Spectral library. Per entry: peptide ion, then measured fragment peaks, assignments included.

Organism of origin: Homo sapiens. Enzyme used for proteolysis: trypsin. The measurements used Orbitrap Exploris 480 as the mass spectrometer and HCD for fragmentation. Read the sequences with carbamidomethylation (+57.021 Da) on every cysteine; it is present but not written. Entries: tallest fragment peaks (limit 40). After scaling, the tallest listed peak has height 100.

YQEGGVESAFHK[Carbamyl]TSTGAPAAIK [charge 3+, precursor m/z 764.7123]
136.075(100) = imm Y;
147.044(4);
147.112(6) = y1;
181.096(46);
240.132(6) = internal APA;
258.108(5) = internal QE;
260.195(7) = y2;
264.134(5) = a2;
275.102(22) = b2-NH3;
292.128(60) = b2;
421.171(12) = b3;
499.321(19) = y5;
612.836(5) = y12++;
627.379(8) = y7;
690.355(4);
704.354(7);
704.685(10);
743.899(4);
753.034(6);
808.410(6);
815.457(11) = y9;
821.411(4) = y16-NH3++;
829.927(14) = y16++;
879.462(5) = y17++;
886.973(4);
907.974(5) = y18++;
914.974(18);
916.505(19) = y10;
927.973(8) = y19-NH3++;
936.482(26) = y19++;
970.490(9);
979.503(35);
992.001(10) = y20-H2O++;
992.493(23) = y20-NH3++;
1001.001(47) = y20++;
1035.021(6);
1035.500(6);
1056.525(8) = y21-NH3++;
1087.604(6) = y11;
1224.659(5) = y12
Chance of being right: 90%